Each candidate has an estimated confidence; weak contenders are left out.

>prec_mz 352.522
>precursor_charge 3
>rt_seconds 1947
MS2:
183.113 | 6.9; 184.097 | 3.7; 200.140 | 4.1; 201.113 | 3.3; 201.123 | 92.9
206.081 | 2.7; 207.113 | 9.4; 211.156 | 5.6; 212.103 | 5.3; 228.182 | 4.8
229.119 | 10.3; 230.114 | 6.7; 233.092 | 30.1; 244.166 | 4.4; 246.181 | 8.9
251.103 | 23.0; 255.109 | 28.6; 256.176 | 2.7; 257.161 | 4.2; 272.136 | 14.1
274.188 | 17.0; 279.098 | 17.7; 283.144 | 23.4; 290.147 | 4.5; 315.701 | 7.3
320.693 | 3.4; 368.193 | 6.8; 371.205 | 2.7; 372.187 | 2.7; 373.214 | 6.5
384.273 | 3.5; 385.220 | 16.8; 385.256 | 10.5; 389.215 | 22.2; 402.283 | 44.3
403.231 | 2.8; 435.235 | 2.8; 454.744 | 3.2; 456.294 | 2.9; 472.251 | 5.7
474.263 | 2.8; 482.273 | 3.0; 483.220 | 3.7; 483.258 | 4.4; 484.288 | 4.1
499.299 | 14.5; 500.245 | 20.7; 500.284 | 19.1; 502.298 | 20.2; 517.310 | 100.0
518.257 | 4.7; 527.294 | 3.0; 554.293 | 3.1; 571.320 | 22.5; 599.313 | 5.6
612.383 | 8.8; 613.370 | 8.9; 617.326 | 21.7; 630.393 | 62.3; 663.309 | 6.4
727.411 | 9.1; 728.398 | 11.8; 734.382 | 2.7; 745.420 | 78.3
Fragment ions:
| m/z | ion |
|---|---|
| 246.181 | y2 +VK |
| 402.283 | y3 +R |
| 517.310 | y4 +D |
| 630.393 | y5 +I |
| 315.701 | y5 2+ |
| 745.420 | y6 +D |
| 373.214 | y6 2+ |
| 454.744 | y7 2+ +Y |
| 384.273 | y3-H2O |
| 385.256 | y3-NH3 |
| 499.299 | y4-H2O |
| 500.284 | y4-NH3 |
| 612.383 | y5-H2O |
| 613.370 | y5-NH3 |
| 727.411 | y6-H2O |
| 728.398 | y6-NH3 |
| 283.144 | a2 |
| 201.123 | int(DI-CO) |
| 228.182 | int(RV-CO) |
| 229.119 | int(DI) |
| 251.103 | int(YD-CO) |
| 256.176 | int(RV) |
| 272.136 | int(DR) |
| 279.098 | int(YD) |
| 371.205 | int(DRV) |
| 385.220 | int(IDR) |
| 484.288 | int(IDRV) |
| 500.245 | int(DIDR) |
ID: FYDIDRVK
Match confidence: 0.99
Calculated monoisotopic mass: 1054.5447 Da; Explained intensity: 69%; Protein's organism: Chlorobaculum tepidum; Observed mass: 1054.544 Da

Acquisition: Organism: Chlorobaculum tepidum TLS. Sample conditions: material: extracellular sulfur globules; time: 40 hours post incubation. The protease here was trypsin. Precursor fragmentation: HCD.